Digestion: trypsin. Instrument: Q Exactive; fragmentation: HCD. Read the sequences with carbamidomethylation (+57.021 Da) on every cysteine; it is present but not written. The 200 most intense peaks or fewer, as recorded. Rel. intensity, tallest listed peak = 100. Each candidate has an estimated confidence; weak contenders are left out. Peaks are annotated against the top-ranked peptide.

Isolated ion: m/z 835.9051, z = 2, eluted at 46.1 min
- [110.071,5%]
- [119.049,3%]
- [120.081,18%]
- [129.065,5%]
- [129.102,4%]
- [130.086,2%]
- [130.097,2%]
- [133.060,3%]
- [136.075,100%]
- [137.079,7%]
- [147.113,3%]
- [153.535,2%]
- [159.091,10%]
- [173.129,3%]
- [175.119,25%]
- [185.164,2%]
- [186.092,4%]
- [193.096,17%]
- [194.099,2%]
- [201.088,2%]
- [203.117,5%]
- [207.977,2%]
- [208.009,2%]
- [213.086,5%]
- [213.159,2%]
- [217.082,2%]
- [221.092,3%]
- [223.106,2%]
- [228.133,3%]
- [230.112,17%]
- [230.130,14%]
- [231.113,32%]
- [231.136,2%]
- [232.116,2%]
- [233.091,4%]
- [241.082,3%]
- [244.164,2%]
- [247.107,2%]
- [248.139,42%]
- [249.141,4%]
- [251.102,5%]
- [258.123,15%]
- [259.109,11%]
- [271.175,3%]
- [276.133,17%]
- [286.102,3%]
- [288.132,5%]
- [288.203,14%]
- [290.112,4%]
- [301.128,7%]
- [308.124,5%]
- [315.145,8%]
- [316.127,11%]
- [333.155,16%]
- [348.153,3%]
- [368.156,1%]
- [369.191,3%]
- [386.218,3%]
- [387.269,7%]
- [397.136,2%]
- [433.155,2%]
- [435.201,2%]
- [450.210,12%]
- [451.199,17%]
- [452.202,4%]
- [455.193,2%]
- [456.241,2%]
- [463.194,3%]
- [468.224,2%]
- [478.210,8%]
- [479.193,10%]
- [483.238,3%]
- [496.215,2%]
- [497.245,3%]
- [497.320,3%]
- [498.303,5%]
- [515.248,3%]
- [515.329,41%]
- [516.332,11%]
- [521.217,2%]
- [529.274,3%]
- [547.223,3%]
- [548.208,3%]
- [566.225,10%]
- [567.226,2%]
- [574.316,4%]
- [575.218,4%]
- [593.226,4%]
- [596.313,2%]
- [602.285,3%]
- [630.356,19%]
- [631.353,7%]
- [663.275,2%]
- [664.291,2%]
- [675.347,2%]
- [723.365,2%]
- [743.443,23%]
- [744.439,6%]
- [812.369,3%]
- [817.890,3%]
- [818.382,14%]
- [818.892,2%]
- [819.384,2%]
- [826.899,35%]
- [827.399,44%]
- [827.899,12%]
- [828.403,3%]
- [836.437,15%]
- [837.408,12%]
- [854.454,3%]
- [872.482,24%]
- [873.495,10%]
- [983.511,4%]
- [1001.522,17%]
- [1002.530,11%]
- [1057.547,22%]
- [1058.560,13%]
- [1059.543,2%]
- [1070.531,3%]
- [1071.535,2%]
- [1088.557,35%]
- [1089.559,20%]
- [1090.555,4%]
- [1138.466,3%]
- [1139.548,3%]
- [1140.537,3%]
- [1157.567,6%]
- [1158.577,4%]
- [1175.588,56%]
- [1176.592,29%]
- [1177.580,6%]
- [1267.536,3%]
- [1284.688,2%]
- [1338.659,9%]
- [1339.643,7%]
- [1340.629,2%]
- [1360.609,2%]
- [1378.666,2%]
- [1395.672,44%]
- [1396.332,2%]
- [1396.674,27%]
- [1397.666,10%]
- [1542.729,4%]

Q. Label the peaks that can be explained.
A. y1 = 175.119 | y2 = 288.203 | y3 = 387.269 | y4 = 515.329 | y5 = 630.356 | y6 = 743.443 | y7 = 872.482 | y8 = 1001.522 | y9 = 1088.557 | y10 = 1175.588 | y11 = 1338.659 | y12 = 1395.672 | y13 = 1542.729 | b2 = 276.133 | b3 = 333.155 | b4 = 496.215 | y2-NH3 = 271.175 | y4-H2O = 497.320 | y4-NH3 = 498.303 | y8-H2O = 983.511 | b2-H2O = 258.123 | b2-NH3 = 259.109 | b3-H2O = 315.145 | b3-NH3 = 316.127 | b4-H2O = 478.210 | b4-NH3 = 479.193 | b5-NH3 = 566.225 | b10-H2O = 1138.466 | a2 = 248.139 | a4 = 468.224 | p-H2O++ = 826.899 | VI-CO internal = 185.164 | GY-CO internal = 193.096 | VI internal = 213.159 | SE internal = 217.082 | GY internal = 221.092 | YS-CO internal = 223.106 | QV internal = 228.133 | YS-H2O internal = 233.091 | YS internal = 251.102 | GYS-H2O internal = 290.112 | GYS internal = 308.124 | SSEE internal = 433.155 | FGYS internal = 455.193 | LDQV internal = 456.241 | imm. F = 120.081 | imm. Y = 136.075 | imm. Y M+1 = 137.079 | GY-CO internal M+1 = 194.099 | a2 M+1 = 249.141 | y4 M+1 = 516.332 | b5-NH3 M+1 = 567.226 | y5 M+1 = 631.353 | y6 M+1 = 744.439 | p-H2O++ M+1 = 827.399 | p-H2O++ M+2 = 827.899 | p-H2O++ M+3 = 828.403 | y8 M+1 = 1002.530 | y9 M+1 = 1089.559 | y9 M+2 = 1090.555 | y10 M+1 = 1176.592 | y12 M+1 = 1396.674 | y12 M+2 = 1397.666

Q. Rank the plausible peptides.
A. QFGYSSEELDQVIR
Match probability: 0.99

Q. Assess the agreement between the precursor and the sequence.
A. The calculated m/z is 835.9047, so the error is +0.5 ppm.

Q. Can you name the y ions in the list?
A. y1, y2, y3, y4, y5, y6, y7, y8, y9, y10, y11, y12 and y13.

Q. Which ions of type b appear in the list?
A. b2, b3 and b4.

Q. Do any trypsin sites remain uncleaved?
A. Missed cleavages: none.